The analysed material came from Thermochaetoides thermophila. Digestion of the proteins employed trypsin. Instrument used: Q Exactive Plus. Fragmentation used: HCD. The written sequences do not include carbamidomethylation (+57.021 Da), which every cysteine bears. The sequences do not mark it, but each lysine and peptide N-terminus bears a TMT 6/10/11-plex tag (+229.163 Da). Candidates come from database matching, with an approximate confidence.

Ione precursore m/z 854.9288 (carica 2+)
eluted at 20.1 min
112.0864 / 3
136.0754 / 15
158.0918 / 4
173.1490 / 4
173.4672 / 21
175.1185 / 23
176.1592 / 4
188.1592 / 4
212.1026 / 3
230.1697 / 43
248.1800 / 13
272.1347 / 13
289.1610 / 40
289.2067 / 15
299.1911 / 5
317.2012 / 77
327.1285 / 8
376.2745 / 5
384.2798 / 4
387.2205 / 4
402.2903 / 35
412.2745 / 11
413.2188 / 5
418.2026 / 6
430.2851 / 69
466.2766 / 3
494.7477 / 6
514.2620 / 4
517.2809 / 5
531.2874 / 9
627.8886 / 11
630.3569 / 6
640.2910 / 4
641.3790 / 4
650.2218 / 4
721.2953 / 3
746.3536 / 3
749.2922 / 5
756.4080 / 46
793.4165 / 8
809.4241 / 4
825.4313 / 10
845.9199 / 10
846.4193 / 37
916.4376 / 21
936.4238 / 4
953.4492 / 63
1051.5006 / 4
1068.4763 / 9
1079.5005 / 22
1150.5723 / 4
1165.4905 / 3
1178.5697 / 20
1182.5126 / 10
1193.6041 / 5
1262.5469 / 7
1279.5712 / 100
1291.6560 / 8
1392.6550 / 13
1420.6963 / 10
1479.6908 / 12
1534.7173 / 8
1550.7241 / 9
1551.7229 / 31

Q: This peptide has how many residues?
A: Its length is 12 residues.

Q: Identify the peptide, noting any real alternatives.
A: SLPNDCYVLENR (prob. 99%)

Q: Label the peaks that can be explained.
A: imm(R-NH3) = 112.0864; imm(Y) = 136.0754; y1-NH3 = 158.0918; y1 = 175.1185; internal PN = 212.1026; intact tag = 230.1697; y2-NH3 = 272.1347; y2 = 289.1610; a1 = 289.2067; b1 = 317.2012; internal PND = 327.1285; a2 = 402.2903; b2-H2O = 412.2745; y3 = 418.2026; b2 = 430.2851; y4-NH3 = 514.2620; y4 = 531.2874; y5 = 630.3569; y10(2+) = 640.2910; b4 = 641.3790; internal PNDCY = 650.2218; internal PNDCYV = 749.2922; b5 = 756.4080; y6 = 793.4165; prec-H2O(2+) = 845.9199; prec-NH3(2+) = 846.4193; b6 = 916.4376; y7-NH3 = 936.4238; y7 = 953.4492; a7 = 1051.5006; y8 = 1068.4763; b7 = 1079.5005; a8 = 1150.5723; y9-NH3 = 1165.4905; b8 = 1178.5697; y9 = 1182.5126; y10-NH3 = 1262.5469; y10 = 1279.5712; b9 = 1291.6560; y11 = 1392.6550; b10 = 1420.6963

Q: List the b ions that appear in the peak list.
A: b1, b2, b4, b5, b6, b7, b8, b9 and b10.